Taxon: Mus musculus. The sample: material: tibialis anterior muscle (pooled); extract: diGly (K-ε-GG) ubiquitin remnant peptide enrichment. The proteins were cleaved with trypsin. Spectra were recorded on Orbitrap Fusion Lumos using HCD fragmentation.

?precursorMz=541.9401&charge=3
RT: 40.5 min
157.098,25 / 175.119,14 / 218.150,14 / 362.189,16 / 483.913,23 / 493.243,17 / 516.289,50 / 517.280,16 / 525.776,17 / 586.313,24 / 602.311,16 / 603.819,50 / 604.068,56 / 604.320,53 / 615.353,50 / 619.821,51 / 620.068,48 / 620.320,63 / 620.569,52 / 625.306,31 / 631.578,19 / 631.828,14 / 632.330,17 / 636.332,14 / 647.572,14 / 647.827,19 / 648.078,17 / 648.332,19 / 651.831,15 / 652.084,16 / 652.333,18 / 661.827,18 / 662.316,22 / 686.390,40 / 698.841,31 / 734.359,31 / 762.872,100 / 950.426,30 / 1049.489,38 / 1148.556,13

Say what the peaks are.
b2	157.098
y2	218.150
y11++	625.306
y12++	698.841
y13++	734.359
y14++	762.872
y8	950.426
y9	1049.489

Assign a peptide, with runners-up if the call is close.
VGAFTVVC[Carbamidomethyl]KDAEEAK
Reliability: 99%

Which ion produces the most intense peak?
You are looking at y14++ at m/z 762.872, which corresponds to the last 14 residues (GAFTVVCKDAEEAK), charge 2+.

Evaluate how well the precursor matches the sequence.
Theoretical m/z 541.9397; mass error +0.7 ppm.

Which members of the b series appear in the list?
b2.